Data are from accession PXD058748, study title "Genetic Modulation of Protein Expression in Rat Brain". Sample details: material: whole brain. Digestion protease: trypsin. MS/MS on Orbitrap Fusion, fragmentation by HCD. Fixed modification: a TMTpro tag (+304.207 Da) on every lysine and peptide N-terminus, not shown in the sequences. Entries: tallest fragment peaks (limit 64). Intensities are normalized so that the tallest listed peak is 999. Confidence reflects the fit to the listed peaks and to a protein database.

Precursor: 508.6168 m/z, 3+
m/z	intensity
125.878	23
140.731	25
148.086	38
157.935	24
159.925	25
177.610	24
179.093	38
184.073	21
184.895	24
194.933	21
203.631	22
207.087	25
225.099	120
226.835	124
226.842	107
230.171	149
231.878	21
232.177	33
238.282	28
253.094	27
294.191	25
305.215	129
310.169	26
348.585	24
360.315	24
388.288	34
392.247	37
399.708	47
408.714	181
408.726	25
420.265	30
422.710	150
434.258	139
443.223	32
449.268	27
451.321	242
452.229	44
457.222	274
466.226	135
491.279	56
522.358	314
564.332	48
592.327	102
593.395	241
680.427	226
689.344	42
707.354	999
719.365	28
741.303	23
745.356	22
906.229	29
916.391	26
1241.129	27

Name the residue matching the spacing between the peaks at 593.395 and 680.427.
Measured gap 87.032 versus residue mass 87.032: a match to serine (S).

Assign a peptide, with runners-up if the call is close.
  EGTDHSAAK [99%]

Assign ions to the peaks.
707.354 b4; 522.358 y2; 457.222 b6-18(2+); 451.321 y1; 593.395 y3; 680.427 y4; 422.710 b5(2+); 434.258 b1; 466.226 b6(2+); 305.215 intact tag; 225.099 int HS; 592.327 b3; 491.279 b2; 564.332 a3; 689.344 b4-18; 253.094 int DH; 207.087 int HS-18

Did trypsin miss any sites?
No missed sites.

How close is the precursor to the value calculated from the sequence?
Using the theoretical m/z of 508.6152, one obtains an error of +3.2 ppm.